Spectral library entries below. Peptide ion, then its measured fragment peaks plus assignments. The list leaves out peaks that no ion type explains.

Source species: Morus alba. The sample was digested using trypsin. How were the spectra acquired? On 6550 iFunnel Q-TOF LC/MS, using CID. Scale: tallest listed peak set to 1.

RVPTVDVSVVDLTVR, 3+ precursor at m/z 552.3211
72.080 (1.000) = Imm-V | 702.415 (0.301) = y6 | 603.346 (0.232) = y5 | 418.733 (0.194) = b8-H2O(2+) | 187.106 (0.191) = internal VS | 836.456 (0.166) = b8-H2O | 468.264 (0.148) = b9-H2O(2+) | 334.686 (0.119) = b6(2+)
384.219 (0.103) = b7(2+) | 488.319 (0.100) = y4 | 668.374 (0.097) = b6 | 767.444 (0.096) = b7 | 854.468 (0.084) = b8 | 584.318 (0.075) = b11(2+) | 454.274 (0.071) = b4 | 112.086 (0.067) = Imm-R-NH3
888.519 (0.058) = y8 | 801.476 (0.058) = y7 | 86.096 (0.058) = Imm-L/I | 375.230 (0.051) = y3 | 546.637 (0.046) = precursor-NH3(3+) | 274.188 (0.046) = y2 | 215.102 (0.046) = internal VD | 175.115 (0.040) = y1
953.533 (0.039) = b9 | 436.252 (0.034) = y8-NH3(2+)
Confidence: 99%

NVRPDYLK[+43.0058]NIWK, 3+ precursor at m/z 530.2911
86.095 (1.000) = Imm-L/I | 70.064 (0.341) = Imm-P | 136.074 (0.320) = Imm-Y | 731.417 (0.310) = y5 | 560.309 (0.303) = y4 | 72.080 (0.292) = Imm-V | 524.613 (0.287) = precursor-NH3(3+) | 333.195 (0.281) = y2
357.696 (0.262) = y5-NH3(2+) | 745.365 (0.241) = b6 | 688.383 (0.237) = y10(2+) | 147.112 (0.221) = y1 | 223.643 (0.198) = y3(2+) | 582.292 (0.184) = b5 | 714.384 (0.163) = y5-NH3 | 214.120 (0.161) = b2
84.080 (0.158) = Imm-K-NH3 | 858.447 (0.154) = b7 | 506.760 (0.135) = b8-NH3(2+) | 88.040 (0.135) = Imm-D | 87.057 (0.130) = a1 | 467.265 (0.118) = b4 | 422.747 (0.113) = y6(2+) | 186.122 (0.110) = a2
Confidence: 90%